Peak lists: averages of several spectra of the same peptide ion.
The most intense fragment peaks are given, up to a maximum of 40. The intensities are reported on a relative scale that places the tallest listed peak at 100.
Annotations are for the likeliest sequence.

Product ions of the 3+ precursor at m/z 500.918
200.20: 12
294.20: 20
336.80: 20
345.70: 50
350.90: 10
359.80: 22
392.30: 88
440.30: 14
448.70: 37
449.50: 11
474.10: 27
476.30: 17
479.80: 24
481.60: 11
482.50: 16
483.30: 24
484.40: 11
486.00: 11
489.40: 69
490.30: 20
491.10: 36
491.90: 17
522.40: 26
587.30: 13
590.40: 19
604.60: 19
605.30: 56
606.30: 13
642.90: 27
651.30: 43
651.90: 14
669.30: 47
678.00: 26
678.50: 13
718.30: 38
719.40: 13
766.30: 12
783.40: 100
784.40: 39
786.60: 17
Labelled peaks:
- y2, 294.20
- y4, 522.40
- y5, 669.30
- y6, 783.40
- y6++, 392.30
- y7++, 448.70
- y10++, 651.30
- b2, 200.20
- b4, 476.30
- b5, 605.30
- b6, 718.30
- b6++, 359.80
- b10++, 604.60
- b11++, 678.00
- b5-H2O, 587.30
- b6-H2O++, 350.90
- b5 iso1, 606.30
- b6 iso1, 719.40
- y6 iso1, 784.40
Interpretation: AKFEEINM[+15.9949]DLFK
How sure: near certain
Molecular formula: C68H105N15O21S
Theoretical neutral mass: 1499.7330 Da
Bond coverage: 8 of 11
Protein's organism: Schizosaccharomyces pombe
Order taken from the database: A1-K2, F3-E4, D9-L10

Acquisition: Sample source (organism): Schizosaccharomyces pombe. Fragmentation was done with CID. Fragments were measured at unit resolution, so match them within 0.5 m/z.